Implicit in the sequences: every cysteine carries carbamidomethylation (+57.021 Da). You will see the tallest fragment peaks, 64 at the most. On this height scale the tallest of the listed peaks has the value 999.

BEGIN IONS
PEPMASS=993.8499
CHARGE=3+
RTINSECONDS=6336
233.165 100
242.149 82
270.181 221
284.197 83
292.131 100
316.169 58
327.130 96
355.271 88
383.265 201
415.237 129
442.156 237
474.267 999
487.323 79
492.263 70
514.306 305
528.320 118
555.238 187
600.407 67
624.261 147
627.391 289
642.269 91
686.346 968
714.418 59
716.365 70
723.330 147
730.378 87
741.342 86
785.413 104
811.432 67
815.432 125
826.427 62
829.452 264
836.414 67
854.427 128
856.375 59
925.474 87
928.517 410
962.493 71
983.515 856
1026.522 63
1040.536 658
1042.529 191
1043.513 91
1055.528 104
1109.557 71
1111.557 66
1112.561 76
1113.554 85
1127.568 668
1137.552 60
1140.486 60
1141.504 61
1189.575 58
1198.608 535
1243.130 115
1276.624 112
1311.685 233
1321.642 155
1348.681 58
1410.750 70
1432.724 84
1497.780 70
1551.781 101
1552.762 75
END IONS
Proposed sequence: VVALMISDVPNDDLSVIASGPTVPDPTTR, probability 99%
Modifications: none | Elemental formula: C129H215N33O45S | Bonds covered: 17 of 28 | Protein: Glycerate kinase (F7D13_11815, A0ABX6EKR3) | Protein positions: 180-208
Assignments: {"y4": 474.267, "y6": 686.346, "y7": 785.413, "y9": 983.515, "y9++": 492.263, "y10": 1040.536, "y11": 1127.568, "y12": 1198.608, "y13": 1311.685, "y14": 1410.750, "y15": 1497.780, "y20++": 1026.522, "b3": 270.181, "b4": 383.265, "b5": 514.306, "b6": 627.391, "b7": 714.418, "b8": 829.452, "b9": 928.517, "y11-H2O": 1109.557, "b8-H2O": 811.432, "b15-H2O": 1551.781, "b15-NH3": 1552.762, "a4": 355.271, "int(VAL)": 284.197, "int(ALM)": 316.169, "int(PND)": 327.130, "int(VALM)": 415.237, "int(PNDD)": 442.156, "int(PNDDL)": 555.238, "int(PNDDLS)": 642.269}

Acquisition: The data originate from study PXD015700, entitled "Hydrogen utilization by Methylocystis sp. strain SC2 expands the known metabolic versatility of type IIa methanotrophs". The biological source of the sample is Methylocystis hydrogenophila. Digestion: trypsin. Run on Q Exactive.